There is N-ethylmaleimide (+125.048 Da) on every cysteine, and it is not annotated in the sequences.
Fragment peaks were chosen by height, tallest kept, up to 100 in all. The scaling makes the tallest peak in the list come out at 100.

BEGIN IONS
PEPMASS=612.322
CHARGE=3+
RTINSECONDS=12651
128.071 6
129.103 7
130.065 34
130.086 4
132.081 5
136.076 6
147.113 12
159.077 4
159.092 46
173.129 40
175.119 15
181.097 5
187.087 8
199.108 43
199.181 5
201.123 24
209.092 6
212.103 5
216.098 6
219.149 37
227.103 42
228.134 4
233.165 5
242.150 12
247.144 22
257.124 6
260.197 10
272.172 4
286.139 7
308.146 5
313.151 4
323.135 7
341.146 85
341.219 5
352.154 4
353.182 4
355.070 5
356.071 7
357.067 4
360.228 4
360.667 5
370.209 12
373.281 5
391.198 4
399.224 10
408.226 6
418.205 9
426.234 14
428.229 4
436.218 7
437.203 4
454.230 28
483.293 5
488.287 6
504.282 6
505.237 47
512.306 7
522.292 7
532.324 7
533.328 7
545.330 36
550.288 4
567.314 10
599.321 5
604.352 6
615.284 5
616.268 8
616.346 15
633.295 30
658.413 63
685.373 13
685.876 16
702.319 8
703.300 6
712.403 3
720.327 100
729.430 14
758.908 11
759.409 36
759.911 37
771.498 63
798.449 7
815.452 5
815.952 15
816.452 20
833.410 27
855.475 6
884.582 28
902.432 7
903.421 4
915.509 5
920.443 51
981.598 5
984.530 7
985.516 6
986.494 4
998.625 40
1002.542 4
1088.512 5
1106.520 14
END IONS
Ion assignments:
mz,ion
159.092,immonium W
175.119,y1
219.149,a2
247.144,b2
308.146,y5-H2O 2+
341.219,internal VLQ
352.154,y6-NH3 2+
360.228,b3
360.667,y6 2+
370.209,internal LQQ
418.205,y3
428.229,internal QLW
483.293,internal LQQL
488.287,b4
505.237,y4
599.321,b5-NH3
615.284,y5-H2O
616.268,y5-NH3
616.346,b5
633.295,y5
702.319,y6-H2O
703.300,y6-NH3
712.403,b6-NH3
720.327,y6
729.430,b6
833.410,y7
902.432,y8-H2O
903.421,y8-NH3
915.509,b7
920.443,y8
984.530,b8-H2O
985.516,b8-NH3
1002.542,b8
1088.512,y9-H2O
1106.520,y9
Peptide: FVLQQLWSLSQSNER
Match confidence: high
Other contenders: -
Elemental formula: C82H127N23O25
Calculated monoisotopic mass: 1833.9373 Da
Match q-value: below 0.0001
From protein: LP02352p (Dmel\CG18596, Q9VD22)
Protein's organism: Drosophila melanogaster
Precursor neutral mass: 1833.944 Da

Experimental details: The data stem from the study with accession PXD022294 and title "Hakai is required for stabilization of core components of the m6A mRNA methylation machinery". The sample was prepared from Drosophila melanogaster. Conditions of this sample: strain: S2R+; material: cells; genotype: control knockdown (lacZ dsRNA). The protein sample was treated with trypsin for digestion. Measured on Q Exactive Plus (HCD).